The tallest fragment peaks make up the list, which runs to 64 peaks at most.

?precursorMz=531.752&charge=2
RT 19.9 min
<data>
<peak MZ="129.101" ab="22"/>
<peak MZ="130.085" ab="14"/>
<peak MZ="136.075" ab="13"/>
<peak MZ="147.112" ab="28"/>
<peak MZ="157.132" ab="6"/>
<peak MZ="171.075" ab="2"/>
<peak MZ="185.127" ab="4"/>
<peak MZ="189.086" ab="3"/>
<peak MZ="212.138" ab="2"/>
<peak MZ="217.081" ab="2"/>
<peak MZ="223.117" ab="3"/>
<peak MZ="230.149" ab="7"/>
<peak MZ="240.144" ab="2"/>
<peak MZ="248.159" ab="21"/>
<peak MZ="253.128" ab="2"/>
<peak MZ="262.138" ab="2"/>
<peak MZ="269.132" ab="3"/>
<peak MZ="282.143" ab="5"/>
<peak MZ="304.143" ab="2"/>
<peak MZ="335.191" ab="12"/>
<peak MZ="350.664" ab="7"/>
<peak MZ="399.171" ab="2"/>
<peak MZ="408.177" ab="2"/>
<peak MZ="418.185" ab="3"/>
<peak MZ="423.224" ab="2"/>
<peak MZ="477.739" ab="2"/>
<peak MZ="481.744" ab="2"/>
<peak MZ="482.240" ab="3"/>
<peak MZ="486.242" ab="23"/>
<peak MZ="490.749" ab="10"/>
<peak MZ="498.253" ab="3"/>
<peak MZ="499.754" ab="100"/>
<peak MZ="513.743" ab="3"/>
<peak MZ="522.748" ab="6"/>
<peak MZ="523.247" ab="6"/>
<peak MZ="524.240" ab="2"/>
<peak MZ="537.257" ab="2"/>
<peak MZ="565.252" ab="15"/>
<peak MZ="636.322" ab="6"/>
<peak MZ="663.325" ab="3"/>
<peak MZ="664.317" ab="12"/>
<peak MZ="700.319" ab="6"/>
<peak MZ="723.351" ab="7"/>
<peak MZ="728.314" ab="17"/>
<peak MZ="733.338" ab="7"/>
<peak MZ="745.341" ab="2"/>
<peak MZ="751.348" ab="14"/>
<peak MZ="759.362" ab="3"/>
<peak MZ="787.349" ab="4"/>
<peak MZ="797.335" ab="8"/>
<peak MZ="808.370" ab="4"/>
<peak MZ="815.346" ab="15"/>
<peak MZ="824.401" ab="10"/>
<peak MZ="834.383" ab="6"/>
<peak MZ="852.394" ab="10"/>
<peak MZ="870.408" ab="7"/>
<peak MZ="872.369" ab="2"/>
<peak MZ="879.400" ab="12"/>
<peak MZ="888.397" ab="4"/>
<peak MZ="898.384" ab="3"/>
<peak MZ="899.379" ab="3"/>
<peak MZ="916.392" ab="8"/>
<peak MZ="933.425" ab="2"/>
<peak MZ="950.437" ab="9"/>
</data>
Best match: M(+15.99)RNFYSTK, 0.99
Chemical formula: C46H71N13O14S
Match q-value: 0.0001
Protein's organism: Flavobacterium johnsoniae
Residues the ladder does not order: M1-R2
Identified fragments: 499.754: parent-CH4SO++ | 147.112: y(1)+ | 129.101: y(1)-H2O+ | 248.159: y(2)+ | 728.314: b(5)+ | 565.252: b(4)+ | 815.346: b(6)+ | 130.085: y(1)-NH3+ | 751.348: b(6)-CH4SO+ | 136.075: immonium Y | 664.317: b(5)-CH4SO+ | 335.191: y(3)+ | 852.394: b(7)-CH4SO+ | 916.392: b(7)+ | 797.335: b(6)-H2O+ | 230.149: y(2)-H2O+ | 523.247: parent-H2O++ iso1 | 522.748: parent-H2O++ | 700.319: a(5)+ | 787.349: a(6)+ | 888.397: a(7)+ | 498.253: y(4)+ | 759.362: y(6)+ | 418.185: b(3)+ | 899.379: b(7)-H2O+ iso1 | 898.384: b(7)-H2O+ | 408.177: b(6)++ | 537.257: a(4)+ | 399.171: b(6)-H2O++ | 304.143: b(2)+ | 240.144: b(2)-CH4SO+

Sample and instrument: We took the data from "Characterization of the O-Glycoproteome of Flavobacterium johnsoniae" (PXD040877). Sampled organism(s): Flavobacterium johnsoniae UW101. Sample conditions: strain: UW101; material: soluble fraction; extract: SDS-PAGE gel bands, trypsin digest. Proteins were proteolysed with trypsin. Instrument = Orbitrap Fusion Lumos.